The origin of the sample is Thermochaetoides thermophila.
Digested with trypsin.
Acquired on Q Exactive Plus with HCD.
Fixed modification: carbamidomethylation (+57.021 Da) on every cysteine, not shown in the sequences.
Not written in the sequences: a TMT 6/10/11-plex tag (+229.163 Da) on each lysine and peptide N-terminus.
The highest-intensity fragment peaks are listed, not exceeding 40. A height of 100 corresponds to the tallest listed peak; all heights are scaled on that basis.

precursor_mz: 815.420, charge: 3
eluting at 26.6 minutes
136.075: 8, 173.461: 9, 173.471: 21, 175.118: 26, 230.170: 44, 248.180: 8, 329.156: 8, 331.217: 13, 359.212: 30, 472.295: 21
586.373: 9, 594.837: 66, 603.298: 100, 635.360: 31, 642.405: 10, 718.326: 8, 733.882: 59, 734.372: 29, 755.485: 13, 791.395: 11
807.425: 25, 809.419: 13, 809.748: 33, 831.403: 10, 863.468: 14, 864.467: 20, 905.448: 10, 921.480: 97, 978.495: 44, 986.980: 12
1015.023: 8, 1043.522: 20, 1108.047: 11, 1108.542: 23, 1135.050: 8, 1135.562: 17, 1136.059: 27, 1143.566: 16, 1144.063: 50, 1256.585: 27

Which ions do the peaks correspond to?
y1 +R: 175.118
y5: 603.298
y6 +D: 718.326
y7 +I: 831.403
y8^2+ +K: 594.837
y10^2+ +YD: 733.882
y11^2+ +D: 791.395
y13^2+ +VE: 905.448
y14^2+ +Y: 986.980
y15^2+ +L: 1043.522
b1 +E: 359.212
b2 +L: 472.295
b3 +Y: 635.360
b5 +VE: 863.468
b6 +D: 978.495
b8 +YD: 1256.585
b9^2+ +K: 807.425
b11^2+ +ID: 921.480
b15^2+: 1135.562
y3-NH3: 329.156
a1: 331.217
parent-H2O^3+: 809.419
parent-NH3^3+: 809.748
int(DKI): 586.373
imm. Y: 136.075
tag ion: 230.170
b15^2+ iso1: 1136.059

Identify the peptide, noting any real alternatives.
ELYVEDYDKIDWAGNR (prob. 0.99)